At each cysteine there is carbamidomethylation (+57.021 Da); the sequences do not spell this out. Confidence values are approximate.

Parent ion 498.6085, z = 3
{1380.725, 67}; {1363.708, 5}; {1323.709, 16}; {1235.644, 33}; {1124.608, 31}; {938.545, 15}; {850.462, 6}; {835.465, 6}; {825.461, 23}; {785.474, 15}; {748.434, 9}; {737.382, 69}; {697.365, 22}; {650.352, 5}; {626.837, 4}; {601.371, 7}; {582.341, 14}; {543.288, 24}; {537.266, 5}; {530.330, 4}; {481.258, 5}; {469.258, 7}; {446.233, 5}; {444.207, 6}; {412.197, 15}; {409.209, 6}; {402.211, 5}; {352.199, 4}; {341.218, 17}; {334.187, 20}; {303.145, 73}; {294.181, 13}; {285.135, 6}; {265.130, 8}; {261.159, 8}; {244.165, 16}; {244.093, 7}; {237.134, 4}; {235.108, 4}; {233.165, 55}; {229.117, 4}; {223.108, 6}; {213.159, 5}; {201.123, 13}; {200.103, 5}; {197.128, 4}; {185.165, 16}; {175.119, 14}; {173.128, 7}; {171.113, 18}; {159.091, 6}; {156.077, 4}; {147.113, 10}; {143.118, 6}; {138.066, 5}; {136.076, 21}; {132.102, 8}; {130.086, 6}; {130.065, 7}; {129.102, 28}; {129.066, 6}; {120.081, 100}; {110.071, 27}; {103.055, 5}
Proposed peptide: LGAQGEIKDIFFR
Match confidence: 0.99
Mods: none | Theoretical neutral mass: 1492.8038 Da | Share of listed intensity explained: 38% | Bonds covered: 10 of 12 | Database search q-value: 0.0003 | From protein: L-fucose kinase (NEMVEDRAFT_v1g168454, A7SAS0) | Taxon: Nematostella vectensis | Order not shown by the fragments: G5-E6
Fragment matches: 175.12 -> y1, 469.26 -> y3, 582.34 -> y4, 697.37 -> y5, 825.46 -> y6, 938.55 -> y7, 1124.61 -> y9, 626.84 -> y10++, 1323.71 -> y11, 1380.73 -> y12, 171.11 -> b2, 1235.64 -> y10-NH3, 1363.71 -> y12-NH3, 352.20 -> b4-H2O, 143.12 -> a2, 120.08 -> Imm-F

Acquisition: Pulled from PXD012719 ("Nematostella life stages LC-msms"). Source organism: Nematostella vectensis. The peptides come from proteins digested with trypsin. Measurements were performed with Q Exactive as the instrument. Processing: isotope clusters collapsed and converted to charge 1; other peaks left as measured.